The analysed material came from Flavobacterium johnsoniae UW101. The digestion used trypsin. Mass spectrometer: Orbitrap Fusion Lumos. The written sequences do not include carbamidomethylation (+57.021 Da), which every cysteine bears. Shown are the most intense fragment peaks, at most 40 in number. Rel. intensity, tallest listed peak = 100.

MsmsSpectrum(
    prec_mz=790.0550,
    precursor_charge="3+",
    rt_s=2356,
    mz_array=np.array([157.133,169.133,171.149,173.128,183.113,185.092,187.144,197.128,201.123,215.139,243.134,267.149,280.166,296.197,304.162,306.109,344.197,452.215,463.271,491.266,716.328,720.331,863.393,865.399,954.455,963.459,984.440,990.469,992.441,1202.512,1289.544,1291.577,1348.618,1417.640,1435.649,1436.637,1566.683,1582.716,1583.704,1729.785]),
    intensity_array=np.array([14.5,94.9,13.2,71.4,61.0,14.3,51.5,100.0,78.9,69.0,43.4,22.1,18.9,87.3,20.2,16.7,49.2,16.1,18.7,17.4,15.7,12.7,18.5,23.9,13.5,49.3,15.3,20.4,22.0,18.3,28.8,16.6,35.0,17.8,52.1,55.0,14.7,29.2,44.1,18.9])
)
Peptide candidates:
1) VTLEPVFFSGGNKEFTYSW(diox)K (probable)
Modifications: dioxidation on W19 | Precursor error: +0.4 ppm | Intensity explained: 75% | From protein: PKD domain containing protein (Fjoh_0603, A5FMD3) | Protein positions: 346-365 | Observed mass: 2367.143 Da
Ion assignments:
197.128 int PV
169.133 int PV-CO
296.197 b3-H2O+
201.123 b2+
173.128 a2+
215.139 int TL
183.113 b2-H2O+
1435.649 y12+
187.144 int TL-CO
963.459 y16++
344.197 int PVF
243.134 int LE
1348.618 y11+
1582.716 y13+
865.399 y14++
992.441 y7+
1729.785 y14+
863.393 y6+
1417.640 y12-H2O+
491.266 int PVFF
306.109 int SW(diox)
452.215 y3+
716.328 y5+
954.455 y16-H2O++